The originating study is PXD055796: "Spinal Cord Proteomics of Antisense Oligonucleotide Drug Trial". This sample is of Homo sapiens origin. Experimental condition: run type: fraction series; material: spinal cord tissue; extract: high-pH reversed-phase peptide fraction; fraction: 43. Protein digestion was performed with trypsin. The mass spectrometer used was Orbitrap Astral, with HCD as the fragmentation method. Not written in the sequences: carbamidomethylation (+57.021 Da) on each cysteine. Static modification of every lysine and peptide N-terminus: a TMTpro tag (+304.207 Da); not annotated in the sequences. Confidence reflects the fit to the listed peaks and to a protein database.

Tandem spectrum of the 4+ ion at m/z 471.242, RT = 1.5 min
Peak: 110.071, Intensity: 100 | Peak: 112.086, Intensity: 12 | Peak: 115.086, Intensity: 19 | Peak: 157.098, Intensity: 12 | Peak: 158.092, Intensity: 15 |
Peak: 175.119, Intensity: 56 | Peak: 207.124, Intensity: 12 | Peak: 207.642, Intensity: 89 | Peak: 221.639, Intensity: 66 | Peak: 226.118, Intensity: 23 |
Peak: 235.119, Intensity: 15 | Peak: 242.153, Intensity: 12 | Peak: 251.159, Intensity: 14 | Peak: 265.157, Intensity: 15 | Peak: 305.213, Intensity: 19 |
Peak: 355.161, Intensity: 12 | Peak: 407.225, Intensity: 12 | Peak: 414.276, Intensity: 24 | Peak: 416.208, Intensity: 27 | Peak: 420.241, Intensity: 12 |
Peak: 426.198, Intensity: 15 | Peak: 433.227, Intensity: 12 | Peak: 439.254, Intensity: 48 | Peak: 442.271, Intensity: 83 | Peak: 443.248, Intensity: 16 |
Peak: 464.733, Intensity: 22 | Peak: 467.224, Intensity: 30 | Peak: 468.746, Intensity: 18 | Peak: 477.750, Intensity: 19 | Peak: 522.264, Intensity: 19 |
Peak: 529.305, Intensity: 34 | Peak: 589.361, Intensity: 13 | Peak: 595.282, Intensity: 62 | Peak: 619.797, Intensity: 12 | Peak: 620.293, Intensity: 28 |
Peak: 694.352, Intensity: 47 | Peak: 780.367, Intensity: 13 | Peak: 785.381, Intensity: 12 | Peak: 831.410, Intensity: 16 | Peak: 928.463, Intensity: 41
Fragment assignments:
110.07	immonium H
112.09	immonium R-NH3
158.09	y1-NH3
175.12	y1
207.12	internal PH-CO
221.64	b1²⁺
226.12	internal PQ
235.12	internal PH
265.16	b2²⁺
305.21	cleaved tag
355.16	internal PQE
414.28	a1
416.21	y6²⁺
426.20	internal PQEA
433.23	b5-H2O²⁺
442.27	b1
464.73	y7²⁺
467.22	y3
468.75	b6-H2O²⁺
477.75	b6²⁺
529.31	b2
595.28	y4
619.80	y10-H2O²⁺
620.29	y10-NH3²⁺
694.35	y5
831.41	y6
928.46	y7
ID: HSPQEAPHVQYER
Match probability: 99%
Monoisotopic mass: 1880.9454 Da; Cleavages seen: 8 of 12; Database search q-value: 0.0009; Protein match: Ciliary neurotrophic factor receptor subunit alpha (CNTFR, P26992); Stretches of unproven order: P3-A6, Y11-E12